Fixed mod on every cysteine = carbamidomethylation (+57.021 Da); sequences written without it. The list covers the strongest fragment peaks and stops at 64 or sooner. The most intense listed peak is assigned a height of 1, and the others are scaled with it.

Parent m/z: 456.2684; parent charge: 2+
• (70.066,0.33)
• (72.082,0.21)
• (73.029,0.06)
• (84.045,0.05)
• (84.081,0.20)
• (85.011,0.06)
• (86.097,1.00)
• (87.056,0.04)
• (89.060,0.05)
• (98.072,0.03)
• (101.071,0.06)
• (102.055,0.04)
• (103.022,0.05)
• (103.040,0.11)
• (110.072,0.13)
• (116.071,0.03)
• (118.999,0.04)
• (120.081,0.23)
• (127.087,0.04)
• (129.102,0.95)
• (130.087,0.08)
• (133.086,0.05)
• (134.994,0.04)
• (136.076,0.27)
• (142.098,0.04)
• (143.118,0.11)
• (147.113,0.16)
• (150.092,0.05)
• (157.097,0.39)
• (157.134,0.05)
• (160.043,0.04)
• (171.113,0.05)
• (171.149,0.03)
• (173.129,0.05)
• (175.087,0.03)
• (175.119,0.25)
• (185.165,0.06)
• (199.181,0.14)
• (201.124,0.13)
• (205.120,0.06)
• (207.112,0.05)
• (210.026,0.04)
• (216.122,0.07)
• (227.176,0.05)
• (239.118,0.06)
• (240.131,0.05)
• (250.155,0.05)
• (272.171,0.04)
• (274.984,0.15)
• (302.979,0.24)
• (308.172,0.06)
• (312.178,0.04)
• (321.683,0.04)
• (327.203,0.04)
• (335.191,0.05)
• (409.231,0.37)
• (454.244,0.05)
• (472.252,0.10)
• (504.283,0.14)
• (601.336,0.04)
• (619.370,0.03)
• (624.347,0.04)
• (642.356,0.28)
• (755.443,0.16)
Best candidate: [Carbamyl]-ILGIHTSK
ID confidence: 0.90
Not ruled out: none
Modifications: carbamylation on the N-terminus | Elemental formula: C40H70N12O12 | Calculated monoisotopic mass: 910.5236 Da | Neutral mass: 910.522 Da | Order taken from the database: T6-S7
Peak labels:
• (70.066,0.33) "?"
• (72.082,0.21) "?"
• (73.029,0.06) "?"
• (84.045,0.05) "?"
• (84.081,0.20) "imm. K-NH3"
• (85.011,0.06) "?"
• (86.097,1.00) "imm. L/I"
• (87.056,0.04) "?"
• (89.060,0.05) "?"
• (98.072,0.03) "?"
• (101.071,0.06) "?"
• (102.055,0.04) "?"
• (103.022,0.05) "?"
• (103.040,0.11) "?"
• (110.072,0.13) "imm. H"
• (116.071,0.03) "?"
• (118.999,0.04) "?"
• (120.081,0.23) "?"
• (127.087,0.04) "?"
• (129.102,0.95) "a1"
• (130.087,0.08) "y1-NH3"
• (133.086,0.05) "?"
• (134.994,0.04) "?"
• (136.076,0.27) "?"
• (142.098,0.04) "?"
• (143.118,0.11) "internal-LG-CO"
• (147.113,0.16) "y1"
• (150.092,0.05) "?"
• (157.097,0.39) "b1"
• (157.134,0.05) "?"
• (160.043,0.04) "?"
• (171.113,0.05) "internal-LG"
• (171.149,0.03) "?"
• (173.129,0.05) "?"
• (175.087,0.03) "?"
• (175.119,0.25) "?"
• (185.165,0.06) "?"
• (199.181,0.14) "?"
• (201.124,0.13) "?"
• (205.120,0.06) "?"
• (207.112,0.05) "?"
• (210.026,0.04) "?"
• (216.122,0.07) "?"
• (227.176,0.05) "?"
• (239.118,0.06) "?"
• (240.131,0.05) "?"
• (250.155,0.05) "?"
• (272.171,0.04) "?"
• (274.984,0.15) "?"
• (302.979,0.24) "?"
• (308.172,0.06) "internal-GIH"
• (312.178,0.04) "?"
• (321.683,0.04) "y6++"
• (327.203,0.04) "b3"
• (335.191,0.05) "y3"
• (409.231,0.37) "?"
• (454.244,0.05) "y4-H2O"
• (472.252,0.10) "y4"
• (504.283,0.14) "?"
• (601.336,0.04) "?"
• (619.370,0.03) "?"
• (624.347,0.04) "y6-H2O"
• (642.356,0.28) "y6"
• (755.443,0.16) "y7"

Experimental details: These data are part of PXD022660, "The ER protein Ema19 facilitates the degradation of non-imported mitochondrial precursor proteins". Species in the dataset: Chlamydomonas reinhardtii and Saccharomyces cerevisiae. The study asks how the ER membrane protein Ema19 affects the fate of mitochondrial precursor proteins that fail to be imported in yeast. Conditions of this sample: material: cell lysate; medium: full medium with 2% glucose; extract: GFP-Trap co-immunoprecipitation, on-bead tryptic digest. Protease: trypsin. The mass spectrometer was Q Exactive HF. Where isotope peaks gave a fragment's charge, it was converted to its singly charged m/z.